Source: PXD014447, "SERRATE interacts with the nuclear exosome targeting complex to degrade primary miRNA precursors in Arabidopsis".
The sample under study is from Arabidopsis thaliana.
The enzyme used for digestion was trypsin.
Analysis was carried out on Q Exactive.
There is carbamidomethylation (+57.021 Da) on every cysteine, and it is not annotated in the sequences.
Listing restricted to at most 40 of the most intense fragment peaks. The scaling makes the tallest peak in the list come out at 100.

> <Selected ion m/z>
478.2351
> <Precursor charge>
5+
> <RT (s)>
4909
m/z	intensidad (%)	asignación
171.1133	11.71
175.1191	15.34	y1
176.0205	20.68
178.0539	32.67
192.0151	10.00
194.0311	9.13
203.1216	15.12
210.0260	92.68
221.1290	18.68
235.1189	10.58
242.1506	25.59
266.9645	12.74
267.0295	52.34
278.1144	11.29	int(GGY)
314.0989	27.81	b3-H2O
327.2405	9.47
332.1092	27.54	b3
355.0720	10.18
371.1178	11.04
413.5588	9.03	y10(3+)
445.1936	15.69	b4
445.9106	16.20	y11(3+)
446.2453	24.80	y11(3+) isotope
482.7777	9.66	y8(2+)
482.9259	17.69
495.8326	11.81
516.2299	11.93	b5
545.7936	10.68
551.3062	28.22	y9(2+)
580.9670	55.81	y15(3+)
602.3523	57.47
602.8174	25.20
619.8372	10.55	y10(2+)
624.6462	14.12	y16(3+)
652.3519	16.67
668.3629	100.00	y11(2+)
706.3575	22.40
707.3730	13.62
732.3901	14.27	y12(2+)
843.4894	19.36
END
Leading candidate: DSEIAMGGYQPHHLSHRQPAR
Confidence in the match: almost certain
Mass error: +1.8 ppm; Bond coverage: 10 of 20; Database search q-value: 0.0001; Observed mass: 2386.139 Da; Order not shown by the fragments: D1-E3, G7-Y9, L14-A20